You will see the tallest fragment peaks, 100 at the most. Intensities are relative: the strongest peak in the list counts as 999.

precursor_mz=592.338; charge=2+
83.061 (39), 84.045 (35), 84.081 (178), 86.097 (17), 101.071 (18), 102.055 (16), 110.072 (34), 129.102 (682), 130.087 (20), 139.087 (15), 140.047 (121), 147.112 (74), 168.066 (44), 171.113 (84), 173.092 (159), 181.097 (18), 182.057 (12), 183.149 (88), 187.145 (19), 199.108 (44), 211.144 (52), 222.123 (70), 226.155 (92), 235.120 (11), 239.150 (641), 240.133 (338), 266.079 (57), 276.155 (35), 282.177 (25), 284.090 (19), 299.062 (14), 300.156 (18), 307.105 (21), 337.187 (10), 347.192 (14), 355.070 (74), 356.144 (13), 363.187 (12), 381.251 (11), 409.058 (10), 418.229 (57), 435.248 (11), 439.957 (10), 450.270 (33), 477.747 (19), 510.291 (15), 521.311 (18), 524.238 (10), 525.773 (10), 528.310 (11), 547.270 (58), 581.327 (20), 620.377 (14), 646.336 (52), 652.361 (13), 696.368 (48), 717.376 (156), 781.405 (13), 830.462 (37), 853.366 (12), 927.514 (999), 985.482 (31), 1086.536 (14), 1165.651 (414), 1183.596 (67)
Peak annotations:
147.112	y1+ +K
276.155	y2+ +E
347.192	y3+ +A
418.229	y4+ +A
547.270	y5+ +E
646.336	y6+ +V
717.376	y7+ +A
830.462	y8+ +I
927.514	y9+ +P
528.310	y10++ +K
129.102	y1-H2O+
130.087	y1-NH3+
239.150	b2-H2O+
240.133	b2-NH3+
337.187	b3-NH3+
450.270	b4-NH3+
521.311	b5-NH3+
620.377	b6-NH3+
101.071	a1+
171.113	int(AV)
183.149	int(PI-CO)
211.144	int(PI)
226.155	int(KP)
300.156	int(AVE)
381.251	int(PIAV)
510.291	int(PIAVE)
581.327	int(PIAVEA)
84.045	immonium E-H2O
84.081	immonium K-NH3
86.097	immonium L/I
102.055	immonium E
Possible peptides:
1. QKPIAVEAAEK - high
Modifications: none | Molecular formula: C52H90N14O17 | Calculated mass: 1182.6608 Da | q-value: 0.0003

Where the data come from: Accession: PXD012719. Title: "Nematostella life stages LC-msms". Taxon: Nematostella vectensis. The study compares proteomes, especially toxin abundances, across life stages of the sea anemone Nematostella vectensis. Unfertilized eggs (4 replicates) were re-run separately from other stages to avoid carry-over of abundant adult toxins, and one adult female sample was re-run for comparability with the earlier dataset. The proteins had been digested by trypsin. The measurements were made on Q Exactive. Charge deconvolution was applied to those fragments whose charge was readable.